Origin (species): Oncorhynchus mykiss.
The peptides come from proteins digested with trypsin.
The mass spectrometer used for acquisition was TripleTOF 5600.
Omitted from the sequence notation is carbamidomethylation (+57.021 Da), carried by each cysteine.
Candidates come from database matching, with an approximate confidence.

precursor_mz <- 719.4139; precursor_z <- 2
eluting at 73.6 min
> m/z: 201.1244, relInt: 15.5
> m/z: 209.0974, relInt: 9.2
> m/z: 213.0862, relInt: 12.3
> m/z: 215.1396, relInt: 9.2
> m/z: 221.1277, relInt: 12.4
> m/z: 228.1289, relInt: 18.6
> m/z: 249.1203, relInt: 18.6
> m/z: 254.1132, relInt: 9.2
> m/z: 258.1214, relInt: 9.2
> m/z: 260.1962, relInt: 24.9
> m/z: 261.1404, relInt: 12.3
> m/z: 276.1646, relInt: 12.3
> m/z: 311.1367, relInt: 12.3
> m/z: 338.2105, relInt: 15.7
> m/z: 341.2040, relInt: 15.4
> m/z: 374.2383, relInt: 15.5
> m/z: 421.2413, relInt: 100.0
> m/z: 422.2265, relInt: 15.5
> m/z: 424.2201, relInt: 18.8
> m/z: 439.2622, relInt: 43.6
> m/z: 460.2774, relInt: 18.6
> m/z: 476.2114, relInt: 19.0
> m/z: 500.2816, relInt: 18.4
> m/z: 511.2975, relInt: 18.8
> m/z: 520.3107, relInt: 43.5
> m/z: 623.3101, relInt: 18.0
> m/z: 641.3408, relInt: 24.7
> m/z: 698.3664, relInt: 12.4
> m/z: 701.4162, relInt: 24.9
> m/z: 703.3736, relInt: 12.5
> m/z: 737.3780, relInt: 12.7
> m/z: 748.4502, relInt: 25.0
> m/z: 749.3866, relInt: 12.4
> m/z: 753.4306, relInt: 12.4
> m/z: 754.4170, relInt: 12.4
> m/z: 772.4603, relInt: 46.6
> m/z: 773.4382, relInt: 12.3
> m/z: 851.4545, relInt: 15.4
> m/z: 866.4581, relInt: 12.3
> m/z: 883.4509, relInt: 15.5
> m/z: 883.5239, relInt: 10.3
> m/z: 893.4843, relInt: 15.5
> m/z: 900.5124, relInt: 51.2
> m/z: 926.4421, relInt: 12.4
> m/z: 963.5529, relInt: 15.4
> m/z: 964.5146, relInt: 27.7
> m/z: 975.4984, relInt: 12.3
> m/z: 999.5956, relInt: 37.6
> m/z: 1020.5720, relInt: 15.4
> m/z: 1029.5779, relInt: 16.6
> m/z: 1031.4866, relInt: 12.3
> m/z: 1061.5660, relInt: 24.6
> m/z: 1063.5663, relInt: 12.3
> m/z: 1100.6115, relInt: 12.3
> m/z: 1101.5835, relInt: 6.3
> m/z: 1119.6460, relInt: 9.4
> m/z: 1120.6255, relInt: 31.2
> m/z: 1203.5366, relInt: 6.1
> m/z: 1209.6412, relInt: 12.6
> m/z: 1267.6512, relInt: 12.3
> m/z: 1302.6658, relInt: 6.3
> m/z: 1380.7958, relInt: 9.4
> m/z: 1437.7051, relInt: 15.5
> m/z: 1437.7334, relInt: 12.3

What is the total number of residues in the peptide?
13 residues long.

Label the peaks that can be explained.
y2 (260.1962) | y4 (460.2774) | y6 (701.4162) | y7 (772.4603) | y8 (900.5124) | y9 (999.5956) | y10 (1100.6115) | b3 (338.2105) | b4 (439.2622) | b4-H2O (421.2413) | b4-NH3 (422.2265) | b5-H2O (520.3107)

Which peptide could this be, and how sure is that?
[-17.0265]-QLLTVQAQLAEIK, probability 0.90

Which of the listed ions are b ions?
b3 and b4.

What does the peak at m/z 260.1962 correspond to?
That's y2 at m/z 260.1962, in other words the last 2 residues (IK), charge 1+.

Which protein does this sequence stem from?
Myosin-9 (LOC110486511, A0A8C7RA30), residues 1376 to 1388 (other genes whose proteins hold it: 3).

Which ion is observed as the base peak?
m/z 421.2413 represents b4-H2O, namely the first 4 residues (QLLT), charge 1+ after loss of water.